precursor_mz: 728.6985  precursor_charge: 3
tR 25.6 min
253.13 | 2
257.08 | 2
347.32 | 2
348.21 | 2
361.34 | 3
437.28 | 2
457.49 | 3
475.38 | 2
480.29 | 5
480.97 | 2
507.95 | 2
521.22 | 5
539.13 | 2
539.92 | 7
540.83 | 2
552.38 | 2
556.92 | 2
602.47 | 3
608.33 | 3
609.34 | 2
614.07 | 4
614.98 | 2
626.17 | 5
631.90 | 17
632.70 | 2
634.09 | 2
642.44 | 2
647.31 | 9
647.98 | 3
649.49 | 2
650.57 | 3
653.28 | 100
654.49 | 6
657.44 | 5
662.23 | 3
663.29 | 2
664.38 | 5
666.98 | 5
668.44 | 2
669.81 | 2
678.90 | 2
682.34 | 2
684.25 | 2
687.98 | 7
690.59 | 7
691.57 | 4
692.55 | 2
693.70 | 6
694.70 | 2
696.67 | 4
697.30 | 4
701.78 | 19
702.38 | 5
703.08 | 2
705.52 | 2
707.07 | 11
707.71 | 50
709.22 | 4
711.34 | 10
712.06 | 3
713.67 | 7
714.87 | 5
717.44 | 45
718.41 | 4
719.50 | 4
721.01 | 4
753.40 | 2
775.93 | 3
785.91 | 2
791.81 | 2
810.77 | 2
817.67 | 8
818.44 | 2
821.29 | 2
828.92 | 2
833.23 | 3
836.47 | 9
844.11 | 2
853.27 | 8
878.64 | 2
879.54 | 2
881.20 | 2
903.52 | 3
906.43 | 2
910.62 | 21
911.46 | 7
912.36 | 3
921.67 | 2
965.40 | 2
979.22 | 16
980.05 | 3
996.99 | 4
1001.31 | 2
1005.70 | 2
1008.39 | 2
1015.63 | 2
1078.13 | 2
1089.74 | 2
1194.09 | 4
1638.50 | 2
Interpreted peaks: 653.28 y17 3+, 910.62 y16 2+, 979.22 y17 2+, 647.31 b6-NH3 or y17-H2O 3+, 836.47 y7, 817.67 y14 2+, 853.27 y15 2+, 664.38 b6, 521.22 y4, 480.29 b4, 903.52 b8-NH3, 1005.70 b18 2+, 965.40 y8
Proposed sequence: NLHDAIQKADLEDAEAM[Oxidation]KR [very high, 99%]
Modifications: oxidation on M17
Formula: C90H150N28O33S
Theoretical neutral mass: 2183.0641 Da
Bond coverage: 9 of 18
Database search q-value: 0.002
Measured neutral mass: 2183.074 Da

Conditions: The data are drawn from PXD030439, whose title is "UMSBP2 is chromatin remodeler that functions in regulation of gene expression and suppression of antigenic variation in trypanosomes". The sample is from Trypanosoma brucei. The sample: material: cell lysate; treatment: affinity pull-down with TbUMSBP2 bait; extract: high-salt eluate, SDS-PAGE gel band, tryptic digest. Digestion enzyme: trypsin. Acquired on LTQ Orbitrap with CID. Fragment masses are of low resolution, good to about 0.5 m/z.